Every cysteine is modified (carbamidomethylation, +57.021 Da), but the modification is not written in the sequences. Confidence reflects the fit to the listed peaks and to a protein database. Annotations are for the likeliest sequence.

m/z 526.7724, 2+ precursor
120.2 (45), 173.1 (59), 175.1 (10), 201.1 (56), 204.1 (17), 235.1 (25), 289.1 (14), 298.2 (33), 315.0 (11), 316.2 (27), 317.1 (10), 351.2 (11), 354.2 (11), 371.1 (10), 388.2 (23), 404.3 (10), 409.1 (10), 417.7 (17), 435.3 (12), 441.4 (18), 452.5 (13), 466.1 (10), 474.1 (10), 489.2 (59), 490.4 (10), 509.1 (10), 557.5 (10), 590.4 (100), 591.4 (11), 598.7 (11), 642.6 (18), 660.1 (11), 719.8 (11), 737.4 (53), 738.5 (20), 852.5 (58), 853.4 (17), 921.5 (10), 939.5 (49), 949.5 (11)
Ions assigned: 175.1 is y1 +R, 289.1 is y2 +N, 388.2 is y3 +V, 489.2 is y4 +T, 590.4 is y5 +T, 737.4 is y6 +F, 852.5 is y7 +D, 939.5 is y8 +S, 201.1 is b2 +LS, 316.2 is b3 +D, 371.1 is y3-NH3, 921.5 is y8-H2O, 298.2 is b3-H2O, 173.1 is a2, 120.2 is immonium F, 490.4 is y4 isotope, 591.4 is y5 isotope, 738.5 is y6 isotope, 853.4 is y7 isotope
Leading candidate: LSDFTTVNR (0.99)
Error: +0.4 ppm | Share of listed intensity explained: 71% | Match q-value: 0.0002 | From protein: DNA gyrase subunit A (gyrA, A0A1P8QMZ6) | Residues: 666-674 | Organism: Methylorubrum extorquens | Neutral mass: 1051.530 Da

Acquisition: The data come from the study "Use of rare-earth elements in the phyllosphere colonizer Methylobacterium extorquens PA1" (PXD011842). Sample source (organism): Methylorubrum extorquens PA1. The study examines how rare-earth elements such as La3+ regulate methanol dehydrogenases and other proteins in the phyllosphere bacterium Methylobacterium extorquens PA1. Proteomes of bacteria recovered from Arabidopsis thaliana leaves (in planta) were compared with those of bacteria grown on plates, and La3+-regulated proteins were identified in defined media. The sample: strain: PA1; material: bacterial cells. Proteins were proteolysed with trypsin. Run on Orbitrap Fusion, fragmented with HCD. Fragment masses are of low resolution, good to about 0.5 m/z.